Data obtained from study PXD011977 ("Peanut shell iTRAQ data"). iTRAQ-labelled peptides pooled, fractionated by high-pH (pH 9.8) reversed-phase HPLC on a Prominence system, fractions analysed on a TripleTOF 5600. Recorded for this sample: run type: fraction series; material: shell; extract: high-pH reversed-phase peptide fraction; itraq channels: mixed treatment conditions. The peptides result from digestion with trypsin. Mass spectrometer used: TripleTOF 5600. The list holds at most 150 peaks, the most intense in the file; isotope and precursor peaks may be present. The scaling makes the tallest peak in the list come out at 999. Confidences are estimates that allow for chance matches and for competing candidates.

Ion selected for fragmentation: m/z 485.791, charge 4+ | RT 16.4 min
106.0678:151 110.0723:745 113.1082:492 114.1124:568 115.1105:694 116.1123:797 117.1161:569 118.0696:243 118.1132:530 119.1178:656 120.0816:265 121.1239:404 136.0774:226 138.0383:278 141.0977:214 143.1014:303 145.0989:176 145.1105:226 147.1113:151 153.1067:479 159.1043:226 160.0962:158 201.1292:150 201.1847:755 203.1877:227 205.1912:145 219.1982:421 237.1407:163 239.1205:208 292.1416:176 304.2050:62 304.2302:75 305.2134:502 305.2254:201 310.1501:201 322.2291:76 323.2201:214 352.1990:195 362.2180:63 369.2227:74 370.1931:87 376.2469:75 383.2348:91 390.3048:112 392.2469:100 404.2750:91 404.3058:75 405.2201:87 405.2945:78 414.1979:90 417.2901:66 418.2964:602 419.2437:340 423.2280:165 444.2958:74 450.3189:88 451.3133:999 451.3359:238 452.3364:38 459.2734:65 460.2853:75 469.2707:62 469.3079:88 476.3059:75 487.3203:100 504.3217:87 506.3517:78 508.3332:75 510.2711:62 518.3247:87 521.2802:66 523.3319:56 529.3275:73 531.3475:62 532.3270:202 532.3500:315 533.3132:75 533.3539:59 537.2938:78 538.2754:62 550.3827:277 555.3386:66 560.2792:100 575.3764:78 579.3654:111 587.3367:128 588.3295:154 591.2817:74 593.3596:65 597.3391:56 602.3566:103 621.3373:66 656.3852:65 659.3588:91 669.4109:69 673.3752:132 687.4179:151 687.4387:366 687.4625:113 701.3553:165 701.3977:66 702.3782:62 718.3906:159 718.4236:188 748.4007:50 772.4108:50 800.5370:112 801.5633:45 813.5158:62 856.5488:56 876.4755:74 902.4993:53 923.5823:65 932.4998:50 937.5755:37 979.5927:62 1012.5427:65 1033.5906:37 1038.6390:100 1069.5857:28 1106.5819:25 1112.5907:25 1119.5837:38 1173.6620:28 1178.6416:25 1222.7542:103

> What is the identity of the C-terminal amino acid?
Lysine (K).

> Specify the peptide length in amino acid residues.
The peptide is 12 residues long.

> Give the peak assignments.
y1 +K[iTRAQ8plex]: 451.3133
y2 +V: 550.3827
y3 +H: 687.4387
y4 +I: 800.5370
y5 +H: 937.5755
y6 +T: 1038.6390
y7^2 +A: 555.3386
y8 +I: 1222.7542
b1 +[iTRAQ8plex]-L: 418.2964
b2 +N: 532.3500
b4 +AD: 718.3906
y4-NH3^2: 392.2469
a1: 390.3048
a3: 575.3764
int(ATH-H2O): 292.1416
int(ATH): 310.1501
int(THI): 352.1990
int(NADI): 414.1979
imm(H): 110.0723
intact tag: 305.2134
reporter ion: 113.1082
reporter ion: 114.1124
reporter ion: 115.1105
reporter ion: 116.1123
reporter ion: 117.1161
reporter ion: 118.1132
reporter ion: 119.1178
b2 isotope: 533.3539

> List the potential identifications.
[iTRAQ8plex]-LNADIATHIHVK[iTRAQ8plex] - firm, 99%

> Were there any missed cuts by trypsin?
There are none.